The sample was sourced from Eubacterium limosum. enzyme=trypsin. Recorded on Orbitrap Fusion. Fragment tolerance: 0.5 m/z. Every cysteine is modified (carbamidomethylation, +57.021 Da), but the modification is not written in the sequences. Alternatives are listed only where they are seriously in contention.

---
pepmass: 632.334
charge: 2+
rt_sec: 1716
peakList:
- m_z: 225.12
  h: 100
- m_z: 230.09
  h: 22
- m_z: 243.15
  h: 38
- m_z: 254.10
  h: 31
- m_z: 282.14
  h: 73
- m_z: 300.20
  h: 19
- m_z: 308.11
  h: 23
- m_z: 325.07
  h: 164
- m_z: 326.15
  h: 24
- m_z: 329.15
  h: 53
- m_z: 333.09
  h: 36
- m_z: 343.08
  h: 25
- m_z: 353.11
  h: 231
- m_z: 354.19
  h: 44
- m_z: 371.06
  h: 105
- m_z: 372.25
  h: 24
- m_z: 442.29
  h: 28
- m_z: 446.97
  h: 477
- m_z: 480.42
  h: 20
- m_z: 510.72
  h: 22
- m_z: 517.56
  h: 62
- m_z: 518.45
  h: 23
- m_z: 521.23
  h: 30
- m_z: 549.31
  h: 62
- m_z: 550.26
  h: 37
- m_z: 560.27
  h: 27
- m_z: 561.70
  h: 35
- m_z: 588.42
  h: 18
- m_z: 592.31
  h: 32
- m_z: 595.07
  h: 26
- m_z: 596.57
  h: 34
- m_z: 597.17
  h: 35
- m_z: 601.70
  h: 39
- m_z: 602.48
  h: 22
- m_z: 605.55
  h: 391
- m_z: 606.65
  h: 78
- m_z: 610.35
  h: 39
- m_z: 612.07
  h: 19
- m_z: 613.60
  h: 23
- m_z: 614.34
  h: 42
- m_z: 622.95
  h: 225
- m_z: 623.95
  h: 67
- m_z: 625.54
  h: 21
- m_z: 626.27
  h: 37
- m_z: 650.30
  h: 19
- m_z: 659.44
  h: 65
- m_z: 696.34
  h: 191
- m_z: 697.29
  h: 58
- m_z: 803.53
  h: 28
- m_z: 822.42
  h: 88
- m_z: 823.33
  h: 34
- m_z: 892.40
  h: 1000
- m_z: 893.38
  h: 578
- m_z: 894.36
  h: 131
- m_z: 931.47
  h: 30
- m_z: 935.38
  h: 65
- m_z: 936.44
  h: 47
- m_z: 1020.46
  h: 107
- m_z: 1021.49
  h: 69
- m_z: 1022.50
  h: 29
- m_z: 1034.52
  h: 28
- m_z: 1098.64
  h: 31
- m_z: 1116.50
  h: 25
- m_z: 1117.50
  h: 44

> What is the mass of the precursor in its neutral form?
Subtract 1.00728 from the m/z and multiply the result by 2: 1262.653 Da.

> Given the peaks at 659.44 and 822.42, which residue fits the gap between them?
Subtraction gives 162.98, which matches the residue mass of tyrosine (Y) (163.06).

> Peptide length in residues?
11 amino acid residues.

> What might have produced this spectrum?
DNVLYVVQGEK (confidence 0.95)

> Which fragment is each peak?
230.09 b2
329.15 b3
333.09 y3
442.29 b4
560.27 y5
605.55 b5
606.65 b5 M+1
659.44 y6
803.53 b7
822.42 y7
823.33 y7 M+1
931.47 b8
935.38 y8
936.44 y8 M+1
1034.52 y9
1117.50 b10

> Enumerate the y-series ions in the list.
y3, y5, y6, y7, y8 and y9.